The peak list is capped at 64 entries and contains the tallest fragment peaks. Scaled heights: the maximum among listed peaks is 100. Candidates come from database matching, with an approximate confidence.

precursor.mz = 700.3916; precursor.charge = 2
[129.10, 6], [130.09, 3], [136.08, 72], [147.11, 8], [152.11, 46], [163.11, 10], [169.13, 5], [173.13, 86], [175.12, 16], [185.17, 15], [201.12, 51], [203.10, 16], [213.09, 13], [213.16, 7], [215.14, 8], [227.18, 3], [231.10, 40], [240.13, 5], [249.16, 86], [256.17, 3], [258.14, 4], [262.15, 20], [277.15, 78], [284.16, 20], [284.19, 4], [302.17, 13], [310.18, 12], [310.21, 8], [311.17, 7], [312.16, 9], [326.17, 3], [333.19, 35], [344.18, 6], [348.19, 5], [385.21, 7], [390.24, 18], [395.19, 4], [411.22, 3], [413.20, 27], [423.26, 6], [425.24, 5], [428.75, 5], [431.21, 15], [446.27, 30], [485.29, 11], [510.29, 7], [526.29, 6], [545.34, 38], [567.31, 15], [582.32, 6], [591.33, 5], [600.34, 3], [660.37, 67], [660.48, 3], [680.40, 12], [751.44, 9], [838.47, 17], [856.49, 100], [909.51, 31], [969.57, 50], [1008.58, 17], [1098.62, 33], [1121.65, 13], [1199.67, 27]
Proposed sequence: SLTEIK[Crotonyl]DVLASR (99%)
Molecular formula: C61H106N16O21
Precursor mass error: -2.3 ppm
Cleavages seen: 10 of 11
Source protein: DNA-directed RNA polymerase subunit alpha (rpoA, P0A7Z6)
Position in protein: 299-310
Species: Escherichia coli
Peak labels:
* 173.13 = a2
* 175.12 = y1
* 185.17 = int VL-CO
* 201.12 = b2
* 203.10 = int TE-CO
* 213.09 = int TE-H2O
* 213.16 = int VL
* 215.14 = int LT
* 231.10 = int TE
* 262.15 = y2
* 284.16 = b3-H2O
* 302.17 = b3
* 310.21 = int IK[Crotonyl]
* 312.16 = int K[Crotonyl]D
* 326.17 = int LTE-H2O
* 333.19 = y3
* 344.18 = int LTE
* 411.22 = int K[Crotonyl]DV
* 413.20 = b4-H2O
* 425.24 = int IK[Crotonyl]D
* 428.75 = y7(2+)
* 431.21 = b4
* 446.27 = y4
* 485.29 = y8(2+)
* 526.29 = b5-H2O
* 545.34 = y5
* 591.33 = y10-H2O(2+)
* 600.34 = y10(2+)
* 660.37 = y6
* 856.49 = y7
* 969.57 = y8
* 1098.62 = y9
* 1199.67 = y10

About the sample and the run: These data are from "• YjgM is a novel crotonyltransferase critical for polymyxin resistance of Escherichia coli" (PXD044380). In terms of species, the sample is from Escherichia coli. Experimental condition: material: whole-cell protein; genotype: wild type; extract: crotonyl-lysine peptide enrichment. Digestion protease: trypsin. The fragmentation method was HCD, and the measurements were made on Q Exactive.